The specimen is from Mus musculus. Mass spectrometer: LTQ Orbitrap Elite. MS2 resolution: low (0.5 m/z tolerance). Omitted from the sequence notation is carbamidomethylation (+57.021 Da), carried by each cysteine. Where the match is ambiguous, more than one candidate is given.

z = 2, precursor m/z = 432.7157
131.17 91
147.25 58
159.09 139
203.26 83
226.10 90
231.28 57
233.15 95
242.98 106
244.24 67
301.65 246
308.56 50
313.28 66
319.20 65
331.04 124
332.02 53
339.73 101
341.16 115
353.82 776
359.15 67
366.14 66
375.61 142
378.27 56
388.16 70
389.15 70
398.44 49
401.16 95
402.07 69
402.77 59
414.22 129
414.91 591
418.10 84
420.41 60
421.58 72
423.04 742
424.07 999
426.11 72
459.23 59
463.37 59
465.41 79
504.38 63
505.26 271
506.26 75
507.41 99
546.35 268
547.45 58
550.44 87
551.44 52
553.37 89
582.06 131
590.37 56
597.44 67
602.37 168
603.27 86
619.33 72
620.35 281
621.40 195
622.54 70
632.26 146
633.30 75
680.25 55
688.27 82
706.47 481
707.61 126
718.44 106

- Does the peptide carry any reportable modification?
  Negative.

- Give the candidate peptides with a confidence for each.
  SACSAIQK - high

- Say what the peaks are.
  131.17 is a2, 147.25 is y1, 159.09 is b2, 319.20 is b3, 353.82 is y6^2+, 424.07 is prec-H2O^2+, 546.35 is y5, 547.45 is y5 isotope, 590.37 is b6, 706.47 is y6, 707.61 is y6 isotope, 718.44 is b7